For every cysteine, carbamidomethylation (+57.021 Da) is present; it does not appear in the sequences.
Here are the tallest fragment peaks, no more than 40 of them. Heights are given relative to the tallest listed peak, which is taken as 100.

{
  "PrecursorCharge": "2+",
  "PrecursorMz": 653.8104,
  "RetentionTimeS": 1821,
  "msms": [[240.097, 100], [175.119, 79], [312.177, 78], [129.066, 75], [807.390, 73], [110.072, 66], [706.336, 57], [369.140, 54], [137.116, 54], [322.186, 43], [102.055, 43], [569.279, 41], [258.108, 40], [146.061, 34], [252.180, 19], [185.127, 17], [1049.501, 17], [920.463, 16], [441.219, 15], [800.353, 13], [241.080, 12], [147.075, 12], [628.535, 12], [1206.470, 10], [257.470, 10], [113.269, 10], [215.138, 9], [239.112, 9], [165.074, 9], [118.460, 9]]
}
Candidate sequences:
1) Q(deam)QELTHQEHR (55%)
2) QQ(deam)ELTHQEHR (40%)
These differ only in where the modification sits.
Taxon: Homo sapiens
Neutral mass: 1305.606 Da
Marked peaks (top candidate):
175.12	y1
312.18	y2
441.22	y3
569.28	y4
706.34	y5
807.39	y6
920.46	y7
1049.50	y8
258.11	b2
240.10	b2-H2O
241.08	b2-NH3
369.14	b3-H2O
102.06	a1
215.14	internal-LT
239.11	internal-TH
110.07	imm. H

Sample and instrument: Species of origin: Homo sapiens. The study compares proteomes of primary endometrial stromal cells to understand the molecular changes of endometriosis. Ectopic stromal cells from endometriotic lesions, eutopic stromal cells from women with endometriosis and eutopic stromal cells from control women were cultured and quantified against a spike-in SILAC standard. Each sample was fractionated and measured in several runs. The peptides come from proteins digested with trypsin. Fragmentation technique: HCD.